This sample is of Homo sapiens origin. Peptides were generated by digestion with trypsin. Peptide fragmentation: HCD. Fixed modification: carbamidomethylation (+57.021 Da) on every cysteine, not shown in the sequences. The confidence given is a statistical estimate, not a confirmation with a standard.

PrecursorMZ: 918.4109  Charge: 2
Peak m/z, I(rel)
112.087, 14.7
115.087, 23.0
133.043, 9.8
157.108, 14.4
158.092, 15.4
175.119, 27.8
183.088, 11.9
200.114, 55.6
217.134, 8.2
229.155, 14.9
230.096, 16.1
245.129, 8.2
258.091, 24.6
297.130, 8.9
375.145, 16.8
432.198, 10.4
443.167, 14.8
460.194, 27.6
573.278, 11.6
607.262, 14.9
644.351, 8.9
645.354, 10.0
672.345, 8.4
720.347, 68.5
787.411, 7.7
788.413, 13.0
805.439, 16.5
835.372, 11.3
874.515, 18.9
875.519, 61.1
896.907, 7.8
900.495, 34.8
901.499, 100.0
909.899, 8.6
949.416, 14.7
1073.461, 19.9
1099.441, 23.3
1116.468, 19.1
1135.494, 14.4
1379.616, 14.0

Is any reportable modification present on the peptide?
Yes, the following: carbamylation on the N-terminus.

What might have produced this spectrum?
  [+43.0058]-RPCPFWNDISQCGR | 99%

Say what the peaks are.
112.087,imm(R-NH3)
133.043,imm(C(cam))
157.108,y1-H2O+
158.092,y1-NH3+
175.119,y1+
200.114,b1+
375.145,y3-NH3+
607.262,y5+
720.347,y6+
835.372,y7+
909.899,precursor-NH3++
949.416,y8+
1099.441,b8-NH3+
1116.468,b8+
1135.494,y9+
1379.616,y11+